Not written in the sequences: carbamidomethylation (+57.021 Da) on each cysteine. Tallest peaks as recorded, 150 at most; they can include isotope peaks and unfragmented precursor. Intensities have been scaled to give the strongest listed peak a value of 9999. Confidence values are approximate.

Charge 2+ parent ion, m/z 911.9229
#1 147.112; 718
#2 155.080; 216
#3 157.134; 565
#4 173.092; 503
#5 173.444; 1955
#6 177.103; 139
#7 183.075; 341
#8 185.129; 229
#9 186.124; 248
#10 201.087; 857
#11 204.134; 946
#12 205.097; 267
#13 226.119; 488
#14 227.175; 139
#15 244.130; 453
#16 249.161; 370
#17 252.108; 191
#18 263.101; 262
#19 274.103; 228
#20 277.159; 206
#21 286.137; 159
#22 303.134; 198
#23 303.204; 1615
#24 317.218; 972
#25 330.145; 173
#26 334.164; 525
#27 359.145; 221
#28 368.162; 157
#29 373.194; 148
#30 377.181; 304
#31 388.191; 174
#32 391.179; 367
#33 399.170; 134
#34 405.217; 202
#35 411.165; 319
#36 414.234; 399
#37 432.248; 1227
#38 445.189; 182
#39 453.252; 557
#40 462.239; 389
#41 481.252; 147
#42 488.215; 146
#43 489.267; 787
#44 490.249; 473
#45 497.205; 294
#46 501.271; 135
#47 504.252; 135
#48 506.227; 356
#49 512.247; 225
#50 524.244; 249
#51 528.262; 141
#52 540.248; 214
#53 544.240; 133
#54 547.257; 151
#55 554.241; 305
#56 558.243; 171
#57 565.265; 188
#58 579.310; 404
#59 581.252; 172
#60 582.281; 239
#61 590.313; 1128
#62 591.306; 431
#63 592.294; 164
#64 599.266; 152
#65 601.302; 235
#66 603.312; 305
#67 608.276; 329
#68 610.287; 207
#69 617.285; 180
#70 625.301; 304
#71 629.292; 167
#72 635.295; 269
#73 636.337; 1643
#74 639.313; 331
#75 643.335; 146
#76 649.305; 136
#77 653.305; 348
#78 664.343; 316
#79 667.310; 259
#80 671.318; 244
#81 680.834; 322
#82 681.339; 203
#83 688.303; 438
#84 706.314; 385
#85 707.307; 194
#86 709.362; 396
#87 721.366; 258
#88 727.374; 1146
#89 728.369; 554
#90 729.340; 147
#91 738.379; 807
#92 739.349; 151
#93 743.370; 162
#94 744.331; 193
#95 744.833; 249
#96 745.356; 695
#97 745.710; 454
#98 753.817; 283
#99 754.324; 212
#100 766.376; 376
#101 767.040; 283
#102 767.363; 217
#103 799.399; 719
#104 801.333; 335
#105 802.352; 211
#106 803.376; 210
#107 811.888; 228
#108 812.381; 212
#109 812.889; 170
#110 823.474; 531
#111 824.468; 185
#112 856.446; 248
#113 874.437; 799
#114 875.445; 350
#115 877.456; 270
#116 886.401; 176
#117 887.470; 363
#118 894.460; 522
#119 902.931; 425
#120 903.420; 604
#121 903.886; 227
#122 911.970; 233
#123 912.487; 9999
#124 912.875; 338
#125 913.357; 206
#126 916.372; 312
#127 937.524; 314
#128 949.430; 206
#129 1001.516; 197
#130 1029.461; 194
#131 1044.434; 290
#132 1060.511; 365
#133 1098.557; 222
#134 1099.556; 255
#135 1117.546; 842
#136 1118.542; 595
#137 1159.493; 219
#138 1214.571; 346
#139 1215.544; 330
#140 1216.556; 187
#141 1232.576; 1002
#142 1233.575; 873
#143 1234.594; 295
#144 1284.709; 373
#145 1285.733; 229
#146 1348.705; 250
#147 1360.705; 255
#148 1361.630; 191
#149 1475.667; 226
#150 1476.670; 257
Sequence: EAFDKDGWFHTGDLGK (confidence 99%)
Modified residues: none
Chemical formula: C83H115N21O26
Calculated mass: 1821.8322 Da
Precursor mass error: -0.5 ppm
Share of listed intensity explained: 33%
Cleavages seen: 14 of 15
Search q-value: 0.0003
Species: Fusobacterium nucleatum
Order taken from the database: E1-A2
Ion assignments:
| m/z | ion |
|---|---|
| 147.11 | y1 |
| 204.13 | y2 |
| 317.22 | y3 |
| 432.25 | y4 |
| 489.27 | y5 |
| 590.31 | y6 |
| 727.37 | y7 |
| 874.44 | y8 |
| 1060.51 | y9 |
| 1117.55 | y10 |
| 1232.58 | y11 |
| 680.83 | y12^2 |
| 1475.67 | y13 |
| 811.89 | y14^2 |
| 201.09 | b2 |
| 706.31 | b6 |
| 753.82 | b13^2 |
| 186.12 | y2-H2O |
| 414.23 | y4-H2O |
| 709.36 | y7-H2O |
| 856.45 | y8-H2O |
| 1214.57 | y11-H2O |
| 729.34 | y13-H2O^2 |
| 803.38 | y14-NH3^2 |
| 183.08 | b2-H2O |
| 330.15 | b3-H2O |
| 688.30 | b6-H2O |
| 1215.54 | b10-H2O |
| 608.28 | b10-H2O^2 |
| 173.09 | a2 |
| 902.93 | precursor-H2O^2 |
| 903.42 | precursor-NH3^2 |
| 274.10 | int. TGD |
| 286.14 | int. GDL |
| 391.18 | int. GWF |
| 411.17 | int. HTGD |
| 506.23 | int. FDKD |
| 681.34 | y12^2 isotope |
| 754.32 | b13^2 isotope |
| 875.45 | y8 isotope |
| 1118.54 | y10 isotope |
| 1216.56 | b10-H2O isotope |
| 1233.58 | y11 isotope |
| 1476.67 | y13 isotope |

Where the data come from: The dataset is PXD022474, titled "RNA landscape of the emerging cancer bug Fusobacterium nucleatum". organism=Fusobacterium nucleatum subsp. nucleatum ATCC 23726. The protease used was trypsin. MS2 spectra: HCD, acquired on Orbitrap Fusion.